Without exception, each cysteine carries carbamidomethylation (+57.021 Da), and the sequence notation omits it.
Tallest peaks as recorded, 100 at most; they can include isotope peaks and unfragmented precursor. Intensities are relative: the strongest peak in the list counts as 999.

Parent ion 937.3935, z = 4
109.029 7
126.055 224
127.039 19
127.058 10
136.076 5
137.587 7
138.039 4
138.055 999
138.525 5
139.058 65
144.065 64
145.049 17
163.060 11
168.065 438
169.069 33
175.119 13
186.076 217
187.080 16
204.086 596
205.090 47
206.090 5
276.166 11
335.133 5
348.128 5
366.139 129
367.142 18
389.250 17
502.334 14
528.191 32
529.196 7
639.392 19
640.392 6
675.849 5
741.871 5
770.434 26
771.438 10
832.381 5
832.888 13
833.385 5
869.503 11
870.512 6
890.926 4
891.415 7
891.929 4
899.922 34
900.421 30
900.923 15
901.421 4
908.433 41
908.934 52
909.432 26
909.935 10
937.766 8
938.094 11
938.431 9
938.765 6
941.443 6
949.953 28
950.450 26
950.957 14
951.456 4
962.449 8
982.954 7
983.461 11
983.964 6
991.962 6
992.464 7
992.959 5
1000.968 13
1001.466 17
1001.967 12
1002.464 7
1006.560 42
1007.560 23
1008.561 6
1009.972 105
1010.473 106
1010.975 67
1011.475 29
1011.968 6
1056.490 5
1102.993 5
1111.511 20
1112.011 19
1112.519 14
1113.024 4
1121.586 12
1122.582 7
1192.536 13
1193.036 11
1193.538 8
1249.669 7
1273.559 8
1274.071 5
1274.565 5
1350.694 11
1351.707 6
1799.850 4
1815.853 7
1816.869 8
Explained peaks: 175.119 -> y1, 276.166 -> y2, 389.250 -> y3, 502.334 -> y4, 639.392 -> y5, 770.434 -> y6, 869.503 -> y7, 1006.560 -> y8, 1121.586 -> y9, 1350.694 -> y11, 138.055 -> ox HexNAc fragment, 144.065 -> ox HexNAc fragment, 168.065 -> ox HexNAc-2H2O, 186.076 -> ox HexNAc-H2O, 204.086 -> ox HexNAc, 366.139 -> ox HexHexNAc, 528.191 -> ox Hex2HexNAc, 908.433 -> Y0^2, 1009.972 -> Y1^2, 1111.511 -> Y2^2, 1192.536 -> Y3^2, 139.058 -> ox HexNAc fragment 13C, 169.069 -> ox HexNAc-2H2O 13C, 187.080 -> ox HexNAc-H2O 13C, 205.090 -> ox HexNAc 13C, 367.142 -> ox HexHexNAc 13C, 529.196 -> ox Hex2HexNAc 13C, 640.392 -> y5 13C, 771.438 -> y6 13C, 870.512 -> y7 13C, 908.934 -> Y0^2 13C, 909.432 -> Y0^2 13C2, 909.935 -> Y0^2 13C3, 1007.560 -> y8 13C, 1008.561 -> y8 13C2, 1010.473 -> Y1^2 13C, 1010.975 -> Y1^2 13C2, 1011.475 -> Y1^2 13C3, 1112.011 -> Y2^2 13C, 1112.519 -> Y2^2 13C2, 1113.024 -> Y2^2 13C3, 1122.582 -> y9 13C, 1193.036 -> Y3^2 13C, 1193.538 -> Y3^2 13C2, 1351.707 -> y11 13C
Likeliest peptide: YGNMTQDHVMHLLTR carrying about 1931 Da of N-glycan of unsettled composition
Probability: 90%
Could also be: none found

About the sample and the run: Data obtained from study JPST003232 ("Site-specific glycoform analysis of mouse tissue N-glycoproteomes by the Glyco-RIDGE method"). The origin of the sample is Mus musculus. Sample conditions: material: spleen. Peptides were produced with trypsin as the protease. The experiment used LTQ Orbitrap Velos as its mass spectrometer.